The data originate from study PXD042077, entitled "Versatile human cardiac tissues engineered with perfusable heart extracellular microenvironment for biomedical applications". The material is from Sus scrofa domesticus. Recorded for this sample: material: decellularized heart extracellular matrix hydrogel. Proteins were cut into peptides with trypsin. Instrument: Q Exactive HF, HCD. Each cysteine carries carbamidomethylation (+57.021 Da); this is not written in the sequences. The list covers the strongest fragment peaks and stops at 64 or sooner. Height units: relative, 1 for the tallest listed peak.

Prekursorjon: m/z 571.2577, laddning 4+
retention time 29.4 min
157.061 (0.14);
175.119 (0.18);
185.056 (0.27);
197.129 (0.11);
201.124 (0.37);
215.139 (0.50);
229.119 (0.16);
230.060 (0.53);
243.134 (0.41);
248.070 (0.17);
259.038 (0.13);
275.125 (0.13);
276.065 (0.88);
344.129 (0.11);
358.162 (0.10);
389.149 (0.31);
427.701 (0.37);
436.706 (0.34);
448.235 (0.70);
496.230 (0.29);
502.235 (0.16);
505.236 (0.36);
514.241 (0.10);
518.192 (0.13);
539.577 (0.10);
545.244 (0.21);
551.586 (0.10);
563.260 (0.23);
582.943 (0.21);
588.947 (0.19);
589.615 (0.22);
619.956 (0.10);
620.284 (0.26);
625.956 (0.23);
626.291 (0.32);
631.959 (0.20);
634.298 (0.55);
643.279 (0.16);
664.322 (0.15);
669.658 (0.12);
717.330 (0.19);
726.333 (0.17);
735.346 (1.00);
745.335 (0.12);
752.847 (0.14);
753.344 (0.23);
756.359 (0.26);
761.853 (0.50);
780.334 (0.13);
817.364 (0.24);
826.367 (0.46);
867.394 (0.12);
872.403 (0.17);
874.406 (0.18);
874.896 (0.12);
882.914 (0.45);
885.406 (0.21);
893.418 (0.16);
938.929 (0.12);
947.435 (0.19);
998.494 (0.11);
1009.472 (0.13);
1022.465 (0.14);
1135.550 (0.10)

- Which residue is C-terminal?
  Arginine (R)

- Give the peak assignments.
  y6 735.346
b2 276.065
y3 448.235
y5 634.298
y13^2 761.853
LE-28 internal 215.139
y14^2 826.367
y15^2 882.914
LE internal 243.134
y7-18^2 427.701
DL-28 internal 201.124
y8^2 505.236
y7^2 436.706
b3 389.149
y8-18^2 496.230
y14-18^2 817.364
y13-17^2 753.344
y4 563.260
y4-18 545.244
y16^3 631.959
y6-18 717.330
y15^3 588.947
y16^2 947.435
y1 175.119
y15-17^2 874.406
y12^2 726.333
y7 872.403
a2 248.070
DL internal 229.119
y13-18^2 752.847
y8 1009.472
HH internal 275.125
b4 518.192
y17^3 669.658
y16-17^2 938.929
DLE internal 358.162

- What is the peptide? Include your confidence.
  CDLELEANGRDHHTADLCR [high]

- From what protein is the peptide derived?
  Protein-glutamine gamma-glutamyltransferase 2 (TGM2, A0A0B8RZZ6), residues 10 to 28.